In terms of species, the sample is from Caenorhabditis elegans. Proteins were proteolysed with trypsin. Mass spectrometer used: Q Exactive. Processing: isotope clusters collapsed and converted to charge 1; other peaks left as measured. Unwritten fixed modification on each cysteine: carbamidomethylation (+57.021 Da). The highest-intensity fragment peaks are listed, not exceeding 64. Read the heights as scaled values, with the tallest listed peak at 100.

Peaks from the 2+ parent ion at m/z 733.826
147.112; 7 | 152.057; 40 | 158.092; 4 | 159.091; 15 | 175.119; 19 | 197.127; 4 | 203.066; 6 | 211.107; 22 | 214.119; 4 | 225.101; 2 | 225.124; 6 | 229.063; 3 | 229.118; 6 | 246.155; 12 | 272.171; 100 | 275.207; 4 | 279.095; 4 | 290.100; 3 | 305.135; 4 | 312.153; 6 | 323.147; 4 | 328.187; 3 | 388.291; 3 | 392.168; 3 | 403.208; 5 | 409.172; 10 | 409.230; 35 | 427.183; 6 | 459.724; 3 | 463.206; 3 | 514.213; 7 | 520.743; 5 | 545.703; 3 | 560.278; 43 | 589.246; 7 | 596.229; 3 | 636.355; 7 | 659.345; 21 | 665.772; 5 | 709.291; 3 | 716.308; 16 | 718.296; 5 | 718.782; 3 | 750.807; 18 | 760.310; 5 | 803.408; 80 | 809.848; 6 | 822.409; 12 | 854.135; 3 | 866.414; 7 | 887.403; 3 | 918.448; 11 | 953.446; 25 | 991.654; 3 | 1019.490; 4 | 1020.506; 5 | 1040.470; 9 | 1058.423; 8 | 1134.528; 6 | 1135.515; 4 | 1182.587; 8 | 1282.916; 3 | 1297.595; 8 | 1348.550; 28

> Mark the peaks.
ion	m/z
y1-17	158.09
y1	175.12
a2	197.13
b2	225.12
y2	272.17
int. SDS	290.10
b3	312.15
b4-18	409.17
y3	409.23
b4	427.18
b5	514.21
y9^2	520.74
b11-18^2	589.25
y5	636.36
y7	866.41
y8	953.45
y9	1040.47
b10	1058.42

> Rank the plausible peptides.
[-17.0265]-QLSDSSDDNIHPR, probability 99%

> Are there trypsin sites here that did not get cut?
No site was missed.

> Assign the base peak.
The annotation at m/z 272.171 is y2, which stands for the last 2 residues (PR), charge 1+.

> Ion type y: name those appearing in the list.
y1, y2, y3, y5, y7, y8 and y9.